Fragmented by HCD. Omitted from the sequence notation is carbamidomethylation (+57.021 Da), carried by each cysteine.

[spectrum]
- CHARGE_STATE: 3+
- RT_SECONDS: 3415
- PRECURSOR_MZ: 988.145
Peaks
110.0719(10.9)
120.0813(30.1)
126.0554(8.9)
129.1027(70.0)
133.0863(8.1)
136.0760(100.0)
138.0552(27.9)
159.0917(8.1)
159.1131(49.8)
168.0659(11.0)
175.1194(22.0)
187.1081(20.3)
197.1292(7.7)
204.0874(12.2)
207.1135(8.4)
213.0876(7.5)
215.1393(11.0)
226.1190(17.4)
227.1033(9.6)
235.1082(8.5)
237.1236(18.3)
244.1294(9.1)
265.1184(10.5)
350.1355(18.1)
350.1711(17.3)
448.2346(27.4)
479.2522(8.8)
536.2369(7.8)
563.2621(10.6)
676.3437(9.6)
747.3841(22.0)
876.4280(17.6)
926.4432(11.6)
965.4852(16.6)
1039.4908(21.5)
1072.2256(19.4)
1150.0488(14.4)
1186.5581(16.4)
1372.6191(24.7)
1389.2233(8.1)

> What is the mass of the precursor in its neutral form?
By the relation M = (m/z − 1.00728) × 3, M is 2961.413 Da.

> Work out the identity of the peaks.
[(175.1194, "y_1 +R"), (448.2346, "y_3 +CL"), (563.2621, "y_4 +D"), (676.3437, "y_5 +L"), (747.3841, "y_6 +A"), (876.4280, "y_7 +E"), (1039.4908, "y_8 +Y"), (1186.5581, "y_9 +F"), (1372.6191, "y_11 +GE"), (1150.0488, "y_19++"), (187.1081, "b_2 +SV"), (350.1711, "b_3 +Y"), (536.2369, "b_5 +AD"), (159.1131, "a_2"), (207.1135, "YA-CO internal"), (227.1033, "PE internal"), (235.1082, "YA internal"), (244.1294, "DK internal"), (350.1355, "YAD internal"), (120.0813, "imm. F"), (136.0760, "imm. Y")]

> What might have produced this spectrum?
SVYADKPETTKEQLGEFYEALDCLR, 0.99